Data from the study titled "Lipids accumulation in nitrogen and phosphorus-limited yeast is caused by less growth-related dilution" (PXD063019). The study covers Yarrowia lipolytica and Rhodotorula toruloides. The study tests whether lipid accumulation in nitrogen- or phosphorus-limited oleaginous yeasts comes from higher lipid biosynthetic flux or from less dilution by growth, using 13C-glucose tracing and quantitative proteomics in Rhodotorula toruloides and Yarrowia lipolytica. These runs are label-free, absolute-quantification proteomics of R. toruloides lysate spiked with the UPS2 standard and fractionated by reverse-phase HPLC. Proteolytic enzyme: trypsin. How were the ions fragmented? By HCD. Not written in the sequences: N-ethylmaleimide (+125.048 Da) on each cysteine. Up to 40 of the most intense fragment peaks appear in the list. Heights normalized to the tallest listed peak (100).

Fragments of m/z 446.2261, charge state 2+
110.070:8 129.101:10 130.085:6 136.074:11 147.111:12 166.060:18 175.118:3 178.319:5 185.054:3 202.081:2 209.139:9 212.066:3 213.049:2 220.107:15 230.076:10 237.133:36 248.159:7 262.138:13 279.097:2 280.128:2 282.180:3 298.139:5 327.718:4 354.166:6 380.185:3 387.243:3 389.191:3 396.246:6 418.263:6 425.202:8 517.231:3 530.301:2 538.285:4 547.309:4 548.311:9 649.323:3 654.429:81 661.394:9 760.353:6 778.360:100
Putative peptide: LQ(-nh3)ELYDK (75%) / another sequence or form (25%)
Precursor neutral mass: 890.438 Da
Peak assignments: 778.360 y6, 262.138 y2, 147.111 y1, 136.074 imm Y, 129.101 y1-H2O, 425.202 y3, 760.353 y6-H2O, 130.085 y1-NH3, 354.166 b3, 538.285 y4, 649.323 y5-H2O, 517.231 int Q(-nh3)ELY